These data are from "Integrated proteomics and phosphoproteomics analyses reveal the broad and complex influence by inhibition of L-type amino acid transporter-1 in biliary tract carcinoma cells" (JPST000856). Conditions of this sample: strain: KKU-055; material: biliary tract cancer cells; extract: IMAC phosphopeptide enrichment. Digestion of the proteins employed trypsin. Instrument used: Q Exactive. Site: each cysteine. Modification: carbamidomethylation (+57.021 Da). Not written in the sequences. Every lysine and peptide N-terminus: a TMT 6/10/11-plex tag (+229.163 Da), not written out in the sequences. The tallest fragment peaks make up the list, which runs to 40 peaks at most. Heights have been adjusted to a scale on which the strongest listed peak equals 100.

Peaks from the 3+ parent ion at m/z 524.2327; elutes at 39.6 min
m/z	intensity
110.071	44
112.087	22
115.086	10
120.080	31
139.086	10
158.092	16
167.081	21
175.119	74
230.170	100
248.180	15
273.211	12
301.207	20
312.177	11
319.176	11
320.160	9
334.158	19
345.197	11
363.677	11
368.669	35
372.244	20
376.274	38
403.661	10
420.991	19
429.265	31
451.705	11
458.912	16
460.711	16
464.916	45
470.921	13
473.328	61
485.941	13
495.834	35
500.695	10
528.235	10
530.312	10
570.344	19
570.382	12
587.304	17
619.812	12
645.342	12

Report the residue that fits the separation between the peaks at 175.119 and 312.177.
The peaks are 137.058 apart, matching histidine (H) with residue mass 137.059.

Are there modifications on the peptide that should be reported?
Yes, this peptide carries phosphorylation on S7.

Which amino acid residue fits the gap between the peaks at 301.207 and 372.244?
The separation is 71.037, consistent with alanine (A) at residue mass 71.037.

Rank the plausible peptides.
AAGTDGS[+79.9663]DFQHR
Estimated probability: 0.98

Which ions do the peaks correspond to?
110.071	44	imm(H)
112.087	22	imm(R-NH3)
115.086	10	unassigned
120.080	31	imm(F)
139.086	10	unassigned
158.092	16	y1-NH3
167.081	21	unassigned
175.119	74	y1
230.170	100	tag ion
248.180	15	unassigned
273.211	12	a1
301.207	20	b1
312.177	11	y2
319.176	11	unassigned
320.160	9	unassigned
334.158	19	unassigned
345.197	11	unassigned
363.677	11	unassigned
368.669	35	unassigned
372.244	20	b2
376.274	38	unassigned
403.661	10	unassigned
420.991	19	unassigned
429.265	31	b3
451.705	11	unassigned
458.912	16	unassigned
460.711	16	unassigned
464.916	45	unassigned
470.921	13	unassigned
473.328	61	unassigned
485.941	13	unassigned
495.834	35	unassigned
500.695	10	unassigned
528.235	10	unassigned
530.312	10	b4
570.344	19	unassigned
570.382	12	unassigned
587.304	17	y4
619.812	12	unassigned
645.342	12	b5

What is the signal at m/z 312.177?
m/z 312.177 is due to y2, that is, the last 2 residues (HR), charge 1+.

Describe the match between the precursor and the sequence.
The error is -0.8 ppm, given a calculated m/z of 524.2331.

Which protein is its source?
Protein jagunal homolog 1 (JAGN1, Q8N5M9), residues 9 to 20.